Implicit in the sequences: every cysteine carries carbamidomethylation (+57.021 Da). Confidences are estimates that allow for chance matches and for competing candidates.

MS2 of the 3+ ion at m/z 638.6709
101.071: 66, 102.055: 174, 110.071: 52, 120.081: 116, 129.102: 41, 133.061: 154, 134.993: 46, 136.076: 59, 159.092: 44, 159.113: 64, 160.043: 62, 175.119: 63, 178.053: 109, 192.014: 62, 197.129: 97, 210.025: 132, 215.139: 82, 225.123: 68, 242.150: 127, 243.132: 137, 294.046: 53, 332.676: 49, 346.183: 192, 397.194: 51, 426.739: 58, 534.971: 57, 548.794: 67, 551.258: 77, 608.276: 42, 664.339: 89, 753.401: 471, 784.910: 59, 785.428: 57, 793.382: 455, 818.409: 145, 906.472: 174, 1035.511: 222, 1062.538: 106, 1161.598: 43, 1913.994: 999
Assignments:
175.119 → y1
346.183 → y3
608.276 → y5
818.409 → y7
1062.538 → y9
1161.598 → y10
753.401 → b6
426.739 → b7++
548.794 → b9++
784.910 → b13++
1913.994 → precursor
120.081 → imm(F)
Likeliest peptide: RLDRPDVPFPLFDNGR - 0.90
Modified residues: none
Calculated monoisotopic mass: 1912.9908 Da
Matched intensity: 45%
Cleavages seen: 6 of 15

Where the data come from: Cleaved with trypsin. Spectra were acquired on Orbitrap Fusion. Fragment m/z values are singly charged equivalents where a charge could be assigned, and as recorded otherwise.